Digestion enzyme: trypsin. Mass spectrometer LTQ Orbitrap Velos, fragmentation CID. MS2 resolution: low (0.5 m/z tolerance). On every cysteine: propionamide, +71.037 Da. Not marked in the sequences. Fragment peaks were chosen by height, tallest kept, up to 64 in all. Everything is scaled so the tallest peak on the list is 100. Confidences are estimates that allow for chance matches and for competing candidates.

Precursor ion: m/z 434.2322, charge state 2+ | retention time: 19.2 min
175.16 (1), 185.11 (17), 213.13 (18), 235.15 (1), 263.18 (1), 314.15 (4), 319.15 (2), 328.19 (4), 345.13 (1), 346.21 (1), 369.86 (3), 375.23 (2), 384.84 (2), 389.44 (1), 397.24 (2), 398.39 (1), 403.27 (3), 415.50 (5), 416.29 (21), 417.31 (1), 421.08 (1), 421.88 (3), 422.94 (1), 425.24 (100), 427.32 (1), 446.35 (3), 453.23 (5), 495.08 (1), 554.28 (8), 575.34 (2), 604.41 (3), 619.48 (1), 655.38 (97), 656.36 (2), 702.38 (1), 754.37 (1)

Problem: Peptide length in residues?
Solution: The peptide is 7 residues long.

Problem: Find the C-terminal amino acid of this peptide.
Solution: R = arginine.

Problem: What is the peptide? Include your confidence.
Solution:
* LVTTYDR (0.99)

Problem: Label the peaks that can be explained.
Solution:
ion	m/z
parent-H2O²⁺	425.24
y5	655.38
b2	213.13
a2	185.11
y4	554.28
y3	453.23
b4	415.50
b3	314.15
y5²⁺	328.19
b4-H2O	397.24
y5 isotope	656.36

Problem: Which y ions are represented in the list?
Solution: y3, y4 and y5.

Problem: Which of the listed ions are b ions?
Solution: b2, b3 and b4.